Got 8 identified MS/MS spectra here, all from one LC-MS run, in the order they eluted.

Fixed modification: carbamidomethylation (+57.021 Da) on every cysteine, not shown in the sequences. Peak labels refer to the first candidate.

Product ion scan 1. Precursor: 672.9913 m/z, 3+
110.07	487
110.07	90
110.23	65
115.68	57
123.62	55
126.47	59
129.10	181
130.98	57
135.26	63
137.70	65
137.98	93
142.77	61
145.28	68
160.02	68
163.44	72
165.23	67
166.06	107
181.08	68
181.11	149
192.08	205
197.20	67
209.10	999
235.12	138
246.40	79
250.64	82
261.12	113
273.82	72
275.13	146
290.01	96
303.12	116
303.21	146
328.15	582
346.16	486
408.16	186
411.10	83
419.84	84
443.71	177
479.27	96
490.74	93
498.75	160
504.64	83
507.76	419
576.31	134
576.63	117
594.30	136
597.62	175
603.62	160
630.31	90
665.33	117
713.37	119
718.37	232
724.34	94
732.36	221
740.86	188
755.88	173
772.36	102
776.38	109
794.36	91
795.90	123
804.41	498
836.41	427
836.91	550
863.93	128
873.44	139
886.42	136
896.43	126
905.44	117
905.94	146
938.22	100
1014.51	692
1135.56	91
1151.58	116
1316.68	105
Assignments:
- y2+, 303.21
- y5+, 576.31
- y6+, 713.37
- y9+, 1014.51
- y9++, 507.76
- y10+, 1151.58
- y14++, 836.41
- y15+++, 603.62
- b2+, 209.10
- b3+, 346.16
- y1-H2O+, 129.10
- y9-H2O++, 498.75
- y14-CH4SO++, 804.41
- b3-H2O+, 328.15
- a2+, 181.11
- internal HP, 235.12
- internal PY, 261.12
- internal HH, 275.13
- internal PYM(+15.99), 408.16
- imm(H), 110.07
- y14++ M+1, 836.91
Ranked matches:
* AHHPYM(+15.99)IHPGFHTGDRK 0.90
PTMs: oxidation on M6; Calculated monoisotopic mass: 2015.9537 Da; Bonds covered: 7 of 16

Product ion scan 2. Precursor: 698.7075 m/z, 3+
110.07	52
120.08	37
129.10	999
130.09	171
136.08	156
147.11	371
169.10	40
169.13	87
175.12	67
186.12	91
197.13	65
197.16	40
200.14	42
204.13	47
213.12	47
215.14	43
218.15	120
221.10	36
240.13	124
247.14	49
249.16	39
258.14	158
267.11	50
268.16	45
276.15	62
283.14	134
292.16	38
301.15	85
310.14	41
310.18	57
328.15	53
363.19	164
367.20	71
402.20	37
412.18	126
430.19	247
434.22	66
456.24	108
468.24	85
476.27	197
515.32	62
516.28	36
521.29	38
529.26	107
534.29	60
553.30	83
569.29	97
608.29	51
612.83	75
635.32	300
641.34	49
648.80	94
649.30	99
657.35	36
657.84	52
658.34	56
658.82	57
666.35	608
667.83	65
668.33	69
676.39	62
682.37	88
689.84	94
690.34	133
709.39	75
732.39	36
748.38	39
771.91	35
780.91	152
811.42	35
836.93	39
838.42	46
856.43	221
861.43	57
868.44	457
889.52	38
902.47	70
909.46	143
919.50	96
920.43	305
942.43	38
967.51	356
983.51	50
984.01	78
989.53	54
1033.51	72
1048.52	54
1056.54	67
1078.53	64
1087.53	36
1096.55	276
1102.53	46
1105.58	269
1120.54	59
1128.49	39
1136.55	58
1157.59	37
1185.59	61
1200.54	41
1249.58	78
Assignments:
- y1+, 147.11
- y2+, 218.15
- y4+, 434.22
- y6+, 709.39
- y7+, 838.42
- y8+, 909.46
- y10+, 1105.58
- y10++, 553.30
- y14++, 780.91
- y17++, 983.51
- b2+, 292.16
- b4+, 534.29
- b6+, 732.39
- b7+, 861.43
- b8+, 989.53
- y1-H2O+, 129.10
- y1-NH3+, 130.09
- y2-H2O+, 200.14
- y14-H2O++, 771.91
- b4-H2O+, 516.28
- imm(F), 120.08
- imm(Y), 136.08
- y17++ M+1, 984.01
Ranked matches:
* KYLEPTEKPVAEFKTDAK 0.99
PTMs: none; Calculated monoisotopic mass: 2093.1045 Da; Bonds covered: 12 of 17
Probably co-isolated: DGKEVGEITTGYK (2+), giving b3+ 301.15, y2+ 310.18, y3+ 367.20, b4+ 430.19, y4+ 468.24, b5+ 529.26, y5+ 569.29, y6+ 682.37, y7+ 811.42, y8+ 868.44, y9+ 967.51, y10+ 1096.55

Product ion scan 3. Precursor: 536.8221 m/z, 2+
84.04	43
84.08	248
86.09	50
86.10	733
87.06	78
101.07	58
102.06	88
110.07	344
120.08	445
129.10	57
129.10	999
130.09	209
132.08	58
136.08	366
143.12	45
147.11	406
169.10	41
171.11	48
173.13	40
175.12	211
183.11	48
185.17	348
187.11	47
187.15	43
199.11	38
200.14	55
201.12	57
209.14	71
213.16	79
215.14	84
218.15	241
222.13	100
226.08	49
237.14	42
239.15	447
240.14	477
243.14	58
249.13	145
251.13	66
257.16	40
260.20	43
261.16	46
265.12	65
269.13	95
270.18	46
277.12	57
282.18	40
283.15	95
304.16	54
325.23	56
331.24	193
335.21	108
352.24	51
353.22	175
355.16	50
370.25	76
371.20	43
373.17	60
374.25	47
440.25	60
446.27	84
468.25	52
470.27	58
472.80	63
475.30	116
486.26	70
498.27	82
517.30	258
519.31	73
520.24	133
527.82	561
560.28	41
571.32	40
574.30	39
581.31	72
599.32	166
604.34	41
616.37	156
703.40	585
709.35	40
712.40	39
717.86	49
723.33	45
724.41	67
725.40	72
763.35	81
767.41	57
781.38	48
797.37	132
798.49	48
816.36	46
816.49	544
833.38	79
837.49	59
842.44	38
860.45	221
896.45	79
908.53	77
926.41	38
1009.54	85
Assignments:
- y1+, 147.11
- y2+, 218.15
- y3+, 331.24
- y4+, 446.27
- y5+, 517.30
- y6+, 616.37
- y7+, 703.40
- y8+, 816.49
- y9++, 472.80
- b2+, 257.16
- b3+, 370.25
- y1-H2O+, 129.10
- y1-NH3+, 130.09
- y2-H2O+, 200.14
- y2-NH3+, 201.12
- y8-H2O+, 798.49
- b2-H2O+, 239.15
- b2-NH3+, 240.14
- b3-H2O+, 352.24
- b3-NH3+, 353.22
- b4-NH3+, 440.25
- b7-H2O+, 724.41
- b8-H2O+, 837.49
- b9-H2O+, 908.53
- a1+, 101.07
- precursor-H2O++, 527.82
- internal VA-CO, 143.12
- internal SV-H2O, 169.10
- internal VA, 171.11
- internal SV, 187.11
- internal ADLA, 371.20
- internal SVAD, 373.17
- imm(Q-NH3), 84.04
- imm(K-NH3), 84.08
- imm(L/I), 86.10
Ranked matches:
* QKLSVADLAK 0.99
PTMs: none; Calculated monoisotopic mass: 1071.6288 Da; Bonds covered: 9 of 9

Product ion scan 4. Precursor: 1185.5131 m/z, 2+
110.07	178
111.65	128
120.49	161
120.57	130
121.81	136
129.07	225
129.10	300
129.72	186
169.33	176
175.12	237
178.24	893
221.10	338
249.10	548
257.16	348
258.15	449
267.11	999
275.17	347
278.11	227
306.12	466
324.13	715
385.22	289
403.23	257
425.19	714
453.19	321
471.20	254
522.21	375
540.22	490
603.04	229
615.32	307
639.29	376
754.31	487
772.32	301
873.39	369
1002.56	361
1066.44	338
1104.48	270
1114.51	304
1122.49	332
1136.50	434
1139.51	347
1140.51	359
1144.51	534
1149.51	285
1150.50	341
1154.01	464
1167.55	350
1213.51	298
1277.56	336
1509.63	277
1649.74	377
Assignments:
- y2+, 275.17
- y3+, 403.23
- y8+, 1066.44
- y9+, 1213.51
- b2+, 267.11
- b3+, 324.13
- b4+, 471.20
- b7+, 772.32
- y1-H2O+, 129.10
- y2-H2O+, 257.16
- y2-NH3+, 258.15
- y3-H2O+, 385.22
- y7-CH4SO+, 873.39
- y9-CH4SO+, 1149.51
- y10-CH4SO+, 1277.56
- b2-H2O+, 249.10
- b3-H2O+, 306.12
- b4-H2O+, 453.19
- b5-H2O+, 540.22
- b6-H2O+, 639.29
- b7-H2O+, 754.31
- b10-H2O+, 1139.51
- imm(H), 110.07
- b10-H2O+ M+1, 1140.51
Ranked matches:
* EHGFSVDEKQFEEEM(+15.99)EQQK 0.90
PTMs: oxidation on M15; Calculated monoisotopic mass: 2369.0118 Da; Bonds covered: 8 of 18

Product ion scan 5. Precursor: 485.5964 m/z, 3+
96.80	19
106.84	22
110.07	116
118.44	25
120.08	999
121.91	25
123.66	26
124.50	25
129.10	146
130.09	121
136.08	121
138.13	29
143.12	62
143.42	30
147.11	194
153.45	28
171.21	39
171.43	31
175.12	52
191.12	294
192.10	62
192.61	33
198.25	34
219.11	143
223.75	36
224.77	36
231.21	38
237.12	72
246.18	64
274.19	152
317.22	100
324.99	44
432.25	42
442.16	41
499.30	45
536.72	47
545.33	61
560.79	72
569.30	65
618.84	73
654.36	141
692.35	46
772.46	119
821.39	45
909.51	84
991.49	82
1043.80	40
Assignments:
- y1+, 147.11
- y2+, 246.18
- y3+, 317.22
- y4+, 432.25
- y5+, 545.33
- y7+, 772.46
- y8+, 909.51
- y10++, 569.30
- y11++, 618.84
- y12++, 654.36
- b2+, 219.11
- y1-H2O+, 129.10
- y1-NH3+, 130.09
- a2+, 191.12
- imm(H), 110.07
- imm(F), 120.08
Ranked matches:
* FAVNNHNILDAVK 0.99
PTMs: none; Calculated monoisotopic mass: 1453.7678 Da; Bonds covered: 10 of 12

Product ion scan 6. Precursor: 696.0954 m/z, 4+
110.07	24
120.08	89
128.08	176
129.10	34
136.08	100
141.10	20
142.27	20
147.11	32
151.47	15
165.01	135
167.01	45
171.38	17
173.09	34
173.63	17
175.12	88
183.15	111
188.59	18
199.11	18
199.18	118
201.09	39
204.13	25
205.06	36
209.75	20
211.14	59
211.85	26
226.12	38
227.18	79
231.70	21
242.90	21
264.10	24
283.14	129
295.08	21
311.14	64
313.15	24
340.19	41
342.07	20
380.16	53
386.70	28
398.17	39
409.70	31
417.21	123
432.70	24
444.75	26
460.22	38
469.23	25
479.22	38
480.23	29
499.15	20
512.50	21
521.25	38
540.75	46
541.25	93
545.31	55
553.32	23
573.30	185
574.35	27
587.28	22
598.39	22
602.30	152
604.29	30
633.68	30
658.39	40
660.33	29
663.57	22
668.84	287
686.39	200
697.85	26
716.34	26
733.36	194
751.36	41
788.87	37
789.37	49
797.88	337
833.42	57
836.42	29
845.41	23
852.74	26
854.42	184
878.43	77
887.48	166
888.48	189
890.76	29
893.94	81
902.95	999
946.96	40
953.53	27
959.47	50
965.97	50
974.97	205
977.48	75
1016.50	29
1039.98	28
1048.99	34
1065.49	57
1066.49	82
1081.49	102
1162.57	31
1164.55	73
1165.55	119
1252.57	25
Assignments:
- y1+, 175.12
- y4+, 553.32
- y11++, 668.84
- y12++, 733.36
- y13++, 797.88
- y14++, 854.42
- y15++, 902.95
- y15+++, 602.30
- y17++, 974.97
- b2+, 211.14
- b6+, 573.30
- b7+, 686.39
- b8+, 833.42
- b10+, 977.48
- y8-H2O++, 469.23
- y11-NH3++, 660.33
- y13-H2O++, 788.87
- y13-NH3++, 789.37
- y14-H2O++, 845.41
- y15-H2O++, 893.94
- y17-H2O++, 965.97
- y18-NH3++, 1039.98
- b10-H2O+, 959.47
- b22-H2O++, 1162.57
- a2+, 183.15
- a6+, 545.31
- a7+, 658.39
- internal M(+15.99)G, 205.06
- internal PQ, 226.12
- internal PAGS, 313.15
- internal PLE, 340.19
- internal PAGSF, 460.22
- imm(H), 110.07
- imm(F), 120.08
Ranked matches:
* IPAGSFLM(+15.99)GSPLEEPQRESGEIQHR 0.90
PTMs: oxidation on M8; Calculated monoisotopic mass: 2780.3552 Da; Bonds covered: 11 of 24

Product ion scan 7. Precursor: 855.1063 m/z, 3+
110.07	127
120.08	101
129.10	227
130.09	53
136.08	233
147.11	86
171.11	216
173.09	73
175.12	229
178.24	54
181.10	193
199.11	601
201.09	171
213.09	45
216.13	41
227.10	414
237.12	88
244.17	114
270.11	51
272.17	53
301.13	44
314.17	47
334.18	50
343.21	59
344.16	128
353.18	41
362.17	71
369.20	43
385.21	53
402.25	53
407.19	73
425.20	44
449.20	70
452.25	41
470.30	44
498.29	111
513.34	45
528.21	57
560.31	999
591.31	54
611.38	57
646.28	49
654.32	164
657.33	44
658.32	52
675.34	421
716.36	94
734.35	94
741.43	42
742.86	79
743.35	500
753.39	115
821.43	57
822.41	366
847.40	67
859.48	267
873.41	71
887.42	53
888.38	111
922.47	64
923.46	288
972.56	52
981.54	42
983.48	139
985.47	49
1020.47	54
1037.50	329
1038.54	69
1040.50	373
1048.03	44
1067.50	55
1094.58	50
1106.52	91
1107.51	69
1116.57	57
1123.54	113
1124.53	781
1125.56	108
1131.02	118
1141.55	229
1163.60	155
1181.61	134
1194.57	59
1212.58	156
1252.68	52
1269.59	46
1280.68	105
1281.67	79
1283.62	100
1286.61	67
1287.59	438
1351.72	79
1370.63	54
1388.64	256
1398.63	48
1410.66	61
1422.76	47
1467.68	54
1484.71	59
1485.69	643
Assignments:
- y1+, 175.12
- y5+, 654.32
- y6+, 753.39
- y8+, 983.48
- y9+, 1040.50
- y10+, 1141.55
- y11+, 1212.58
- y12+, 1283.62
- y21++, 1125.56
- b2+, 201.09
- b3+, 314.17
- b10+, 1094.58
- b11+, 1181.61
- b11++, 591.31
- b12+, 1280.68
- b13+, 1351.72
- b14+, 1422.76
- y10-H2O+, 1123.54
- y11-H2O+, 1194.57
- y21-H2O++, 1116.57
- b4-H2O+, 353.18
- b5-H2O+, 452.25
- b11-H2O+, 1163.60
- a2+, 173.09
- a12+, 1252.68
- imm(Y), 136.08
Ranked matches:
* EAIGVIRPEESVAATGETVNTTYR 0.99
PTMs: none; Calculated monoisotopic mass: 2562.2926 Da; Bonds covered: 12 of 23

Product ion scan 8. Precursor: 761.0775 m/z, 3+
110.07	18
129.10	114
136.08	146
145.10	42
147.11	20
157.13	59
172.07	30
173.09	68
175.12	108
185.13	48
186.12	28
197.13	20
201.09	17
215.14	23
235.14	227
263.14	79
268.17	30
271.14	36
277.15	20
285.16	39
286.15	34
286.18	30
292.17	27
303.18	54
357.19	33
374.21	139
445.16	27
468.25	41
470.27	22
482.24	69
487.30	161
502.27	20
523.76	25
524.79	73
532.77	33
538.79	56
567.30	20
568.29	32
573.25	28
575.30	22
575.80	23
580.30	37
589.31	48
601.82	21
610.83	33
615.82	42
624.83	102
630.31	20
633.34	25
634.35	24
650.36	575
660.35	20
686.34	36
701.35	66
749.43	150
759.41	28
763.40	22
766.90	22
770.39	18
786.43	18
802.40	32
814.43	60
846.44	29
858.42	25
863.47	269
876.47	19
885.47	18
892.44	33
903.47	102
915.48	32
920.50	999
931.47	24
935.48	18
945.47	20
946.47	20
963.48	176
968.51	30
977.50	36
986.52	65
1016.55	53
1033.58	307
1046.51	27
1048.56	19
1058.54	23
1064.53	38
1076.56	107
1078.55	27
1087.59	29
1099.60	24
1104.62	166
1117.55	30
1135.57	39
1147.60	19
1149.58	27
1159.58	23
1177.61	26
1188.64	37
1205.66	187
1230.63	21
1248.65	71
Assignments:
- y1+, 175.12
- y2+, 303.18
- y3+, 374.21
- y4+, 487.30
- y5+, 650.36
- y6+, 749.43
- y7+, 863.47
- y8+, 920.50
- y9+, 1033.58
- y10+, 1104.62
- y11+, 1205.66
- b2+, 263.14
- b5+, 634.35
- b6+, 763.40
- b7+, 892.44
- b8+, 963.48
- b8++, 482.24
- b9+, 1076.56
- b9++, 538.79
- b10+, 1177.61
- b10++, 589.31
- b11+, 1248.65
- b11++, 624.83
- b14++, 766.90
- y2-NH3+, 286.15
- y3-NH3+, 357.19
- y4-NH3+, 470.27
- y5-NH3+, 633.34
- y7-NH3+, 846.44
- y8-NH3+, 903.47
- y9-NH3+, 1016.55
- y10-NH3+, 1087.59
- y11-NH3+, 1188.64
- b8-H2O+, 945.47
- b10-H2O++, 580.30
- b11-H2O+, 1230.63
- b11-H2O++, 615.82
- a2+, 235.14
- internal TA-CO, 145.10
- internal AI-CO, 157.13
- internal GN, 172.07
- internal TA, 173.09
- internal AI, 185.13
- internal IT-H2O, 197.13
- internal EA, 201.09
- internal IT, 215.14
- internal AIT-H2O, 268.17
- internal GNV, 271.14
- internal YL, 277.15
- internal LGN, 285.16
- internal AIT, 286.18
- internal YK, 292.17
- internal DEEA, 445.16
- imm(Y), 136.08
- b8-H2O+ M+1, 946.47
Ranked matches:
* VYKKDEEAITALGNVYLAQR 0.99
PTMs: none; Calculated monoisotopic mass: 2280.2114 Da; Bonds covered: 16 of 19

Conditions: Material from Prevotella intermedia ATCC 25611 = DSM 20706 was analysed. Conditions of this sample: strain: ATCC 25611; medium: brain-heart infusion and tryptic soy broth with hemin, vitamin K and cysteine; time: 24 h growth. Peptides were produced with trypsin as the protease. Spectra were acquired on Orbitrap Fusion Lumos.